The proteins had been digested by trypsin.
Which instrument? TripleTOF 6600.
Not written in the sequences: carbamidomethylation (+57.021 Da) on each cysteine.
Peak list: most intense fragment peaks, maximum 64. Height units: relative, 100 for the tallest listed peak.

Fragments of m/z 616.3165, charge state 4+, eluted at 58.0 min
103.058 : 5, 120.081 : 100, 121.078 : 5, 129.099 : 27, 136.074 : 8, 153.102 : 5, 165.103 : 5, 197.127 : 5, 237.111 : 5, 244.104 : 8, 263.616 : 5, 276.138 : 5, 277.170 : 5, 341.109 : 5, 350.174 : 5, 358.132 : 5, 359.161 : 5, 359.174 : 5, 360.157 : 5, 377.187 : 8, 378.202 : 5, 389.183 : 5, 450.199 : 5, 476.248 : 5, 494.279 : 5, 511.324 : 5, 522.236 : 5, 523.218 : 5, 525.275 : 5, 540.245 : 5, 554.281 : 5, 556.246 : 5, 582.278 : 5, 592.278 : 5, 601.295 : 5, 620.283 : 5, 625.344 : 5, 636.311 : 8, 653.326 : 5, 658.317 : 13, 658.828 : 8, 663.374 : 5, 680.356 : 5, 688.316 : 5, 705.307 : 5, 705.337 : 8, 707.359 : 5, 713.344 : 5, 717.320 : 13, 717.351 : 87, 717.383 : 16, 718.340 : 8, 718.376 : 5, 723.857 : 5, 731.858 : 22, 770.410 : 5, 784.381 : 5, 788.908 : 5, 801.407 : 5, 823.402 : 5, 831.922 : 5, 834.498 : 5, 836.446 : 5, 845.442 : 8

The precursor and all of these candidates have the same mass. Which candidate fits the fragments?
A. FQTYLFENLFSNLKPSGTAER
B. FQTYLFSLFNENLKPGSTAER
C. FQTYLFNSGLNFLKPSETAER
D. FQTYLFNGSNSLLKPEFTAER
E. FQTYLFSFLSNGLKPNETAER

FQTYLFSLFNENLKPGSTAER, candidate B.

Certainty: 99%
Fragment matches: 120.081 is immonium F, 136.074 is immonium Y, 276.138 is b2, 350.174 is y7-H2O++, 358.132 is int(NEN), 359.174 is y7++, 360.157 is b3-NH3, 377.187 is b3, 378.202 is int(TYL), 476.248 is y4, 522.236 is b4-H2O, 523.218 is b4-NH3, 525.275 is int(TYLF), 540.245 is b4, 601.295 is y11++, 620.283 is y6, 636.311 is b5-NH3, 653.326 is b5, 658.317 is y12++, 658.828 is y12++ isotope, 717.351 is y7, 731.858 is y13++, 823.402 is y15-NH3++, 831.922 is y15++, 845.442 is y8